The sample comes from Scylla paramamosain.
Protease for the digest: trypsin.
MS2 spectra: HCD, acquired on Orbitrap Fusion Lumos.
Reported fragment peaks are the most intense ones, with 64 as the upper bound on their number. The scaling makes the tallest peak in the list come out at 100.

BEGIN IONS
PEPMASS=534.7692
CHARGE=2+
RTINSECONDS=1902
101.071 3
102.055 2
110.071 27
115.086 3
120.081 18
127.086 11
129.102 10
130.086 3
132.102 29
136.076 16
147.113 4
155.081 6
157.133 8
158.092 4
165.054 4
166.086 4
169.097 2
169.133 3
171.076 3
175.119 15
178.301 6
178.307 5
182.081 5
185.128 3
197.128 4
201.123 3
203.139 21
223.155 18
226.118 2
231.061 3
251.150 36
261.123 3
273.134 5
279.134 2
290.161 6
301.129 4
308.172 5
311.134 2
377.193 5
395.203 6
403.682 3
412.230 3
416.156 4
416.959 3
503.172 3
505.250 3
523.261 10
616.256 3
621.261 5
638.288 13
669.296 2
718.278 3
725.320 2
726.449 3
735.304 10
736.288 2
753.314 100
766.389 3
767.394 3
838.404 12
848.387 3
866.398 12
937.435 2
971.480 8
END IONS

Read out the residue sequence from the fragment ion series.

The precursor has m/z 534.7692 and charge 2+, which gives a neutral mass of 1067.524 Da.

For the b series, read from the N-terminus and start from a proton (1.007):
b2 251.150: +250.143 = possibly H + L/I (order not shown)
b3 308.172: +57.022 = G
b4 395.203: +87.031 = S
b5 523.261: +128.058 = Q
b6 638.288: +115.027 = D
b7 753.314: +115.026 = D
b8 866.398: +113.084 = L/I
b9 937.435: +71.037 = A
Spacing between the final b ion and MH+ minus water: 113.09 = L/I

That gives {250.143}GSQDDLAL; these steps do not settle the rest. L stands for leucine or isoleucine, which have the same mass.

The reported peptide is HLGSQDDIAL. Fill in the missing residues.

250.143 Da is HL, whose residues add up to 250.143.
Whole peptide: calculated 1067.525 Da, measured 1067.524.

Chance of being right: 0.99
Peaks accounted for: 753.314 = b7, 251.150 = b2, 132.102 = y1, 110.071 = imm(H), 203.139 = y2, 223.155 = a2, 638.288 = b6, 838.404 = a8, 866.398 = b8, 523.261 = b5, 735.304 = b7-H2O, 290.161 = b3-H2O, 395.203 = b4, 621.261 = b6-NH3, 377.193 = b4-H2O, 308.172 = b3, 231.061 = int DD, 848.387 = b8-H2O, 185.128 = y2-H2O, 101.071 = imm(Q), 505.250 = b5-H2O, 937.435 = b9, 725.320 = a7, 311.134 = b6-NH3(2+), 736.288 = b7-NH3